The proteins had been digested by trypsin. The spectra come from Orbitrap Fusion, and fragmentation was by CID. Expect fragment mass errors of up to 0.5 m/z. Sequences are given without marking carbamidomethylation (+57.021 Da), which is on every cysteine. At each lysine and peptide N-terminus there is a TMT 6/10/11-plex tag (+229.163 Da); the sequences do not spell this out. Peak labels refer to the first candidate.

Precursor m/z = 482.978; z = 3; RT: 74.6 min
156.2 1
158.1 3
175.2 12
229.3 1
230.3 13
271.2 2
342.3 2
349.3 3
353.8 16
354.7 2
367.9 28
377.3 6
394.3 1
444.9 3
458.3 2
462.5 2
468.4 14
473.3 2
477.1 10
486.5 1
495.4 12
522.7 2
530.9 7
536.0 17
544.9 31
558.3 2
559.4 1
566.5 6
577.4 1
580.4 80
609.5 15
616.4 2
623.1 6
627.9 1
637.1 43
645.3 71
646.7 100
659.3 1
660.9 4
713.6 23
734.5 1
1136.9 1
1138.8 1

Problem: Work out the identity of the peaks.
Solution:
175.2 y1+
458.3 y4+
616.4 y6+
713.6 y7+
377.3 b1+
367.9 b2++
444.9 b4++
495.4 b5++
544.9 b6++
580.4 b7++
637.1 b8++
158.1 y1-NH3+
349.3 a1+
536.0 y8++ or b6-H2O++
477.1 parent-H2O+++

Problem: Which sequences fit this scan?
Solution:
1) FKPGTVALR (99%)

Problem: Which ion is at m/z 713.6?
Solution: The identity of the m/z 713.6 peak is y7+: the last 7 residues (PGTVALR), charge 1+.

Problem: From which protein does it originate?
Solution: Histone H3 (PAPYR_2629, A0ABQ8URU0), residues 73 to 81; number of other genes with the same peptide: 2.

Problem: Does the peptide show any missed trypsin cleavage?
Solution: No site was missed.